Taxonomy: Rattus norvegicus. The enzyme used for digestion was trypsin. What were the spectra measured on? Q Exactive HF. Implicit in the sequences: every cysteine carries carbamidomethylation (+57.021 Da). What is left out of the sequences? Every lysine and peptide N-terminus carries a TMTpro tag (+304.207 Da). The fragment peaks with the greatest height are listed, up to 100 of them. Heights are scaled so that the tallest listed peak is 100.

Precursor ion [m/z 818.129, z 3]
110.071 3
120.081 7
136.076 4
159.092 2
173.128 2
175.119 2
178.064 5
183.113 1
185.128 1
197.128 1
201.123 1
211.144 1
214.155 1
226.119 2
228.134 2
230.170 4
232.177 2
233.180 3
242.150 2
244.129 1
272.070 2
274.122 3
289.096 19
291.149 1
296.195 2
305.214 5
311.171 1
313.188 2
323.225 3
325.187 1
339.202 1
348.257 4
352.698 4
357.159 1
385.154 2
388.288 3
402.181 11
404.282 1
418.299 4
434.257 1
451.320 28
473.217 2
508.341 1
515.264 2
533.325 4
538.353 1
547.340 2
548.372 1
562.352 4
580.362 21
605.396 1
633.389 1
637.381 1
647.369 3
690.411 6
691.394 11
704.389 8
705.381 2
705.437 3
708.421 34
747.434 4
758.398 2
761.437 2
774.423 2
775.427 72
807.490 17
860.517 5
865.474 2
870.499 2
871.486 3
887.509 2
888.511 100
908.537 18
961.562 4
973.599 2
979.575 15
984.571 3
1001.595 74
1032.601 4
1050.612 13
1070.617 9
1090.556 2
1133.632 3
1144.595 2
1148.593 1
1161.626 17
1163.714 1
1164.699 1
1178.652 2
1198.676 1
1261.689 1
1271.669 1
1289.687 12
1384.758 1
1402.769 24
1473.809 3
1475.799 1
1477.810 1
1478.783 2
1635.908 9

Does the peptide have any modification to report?
Nope.

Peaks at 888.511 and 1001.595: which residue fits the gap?
The two peaks differ by 113.084; this matches leucine or isoleucine (L/I), residue mass 113.084.

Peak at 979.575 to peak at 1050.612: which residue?
Between the peaks lies a gap of 71.037, matching alanine (A), for which the residue mass is 71.037.

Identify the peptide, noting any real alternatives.
LDNGALLCQLAATVQEK
Estimated probability: 99%

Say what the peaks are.
173.128  internal TV-CO
183.113  internal TV-H2O
185.128  internal AL
201.123  internal TV
214.155  internal QL-CO
226.119  internal AAT-H2O
228.134  internal VQ
242.150  internal QL
244.129  internal AAT
274.122  internal LC
289.096  internal CQ
305.214  intact tag
313.188  internal QLA
402.181  internal LCQ
418.299  b1+
451.320  y1+
473.217  internal CQLA
515.264  internal LLCQ
533.325  b2+
562.352  y2-H2O+
580.362  y2+
637.381  y9-H2O++
647.369  b3+
690.411  y3-H2O+
691.394  y3-NH3+
704.389  b4+
708.421  y3+
747.434  a5+
758.398  b5-NH3+
774.423  y11-NH3++
775.427  b5+
807.490  y4+
860.517  a6+
870.499  b6-H2O+
871.486  b6-NH3+
888.511  b6+
908.537  y5+
961.562  y6-H2O+
973.599  a7+
979.575  y6+
984.571  b7-NH3+
1001.595  b7+
1032.601  y7-H2O+
1050.612  y7+
1133.632  a8+
1144.595  b8-NH3+
1161.626  b8+
1261.689  a9+
1271.669  b9-H2O+
1289.687  b9+
1384.758  b10-H2O+
1402.769  b10+
1473.809  b11+

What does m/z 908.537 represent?
m/z 908.537 is y5+: the last 5 residues (TVQEK), charge 1+.

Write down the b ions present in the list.
b1, b2, b3, b4, b5, b6, b7, b8, b9, b10 and b11.

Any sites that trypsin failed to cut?
Count: 0.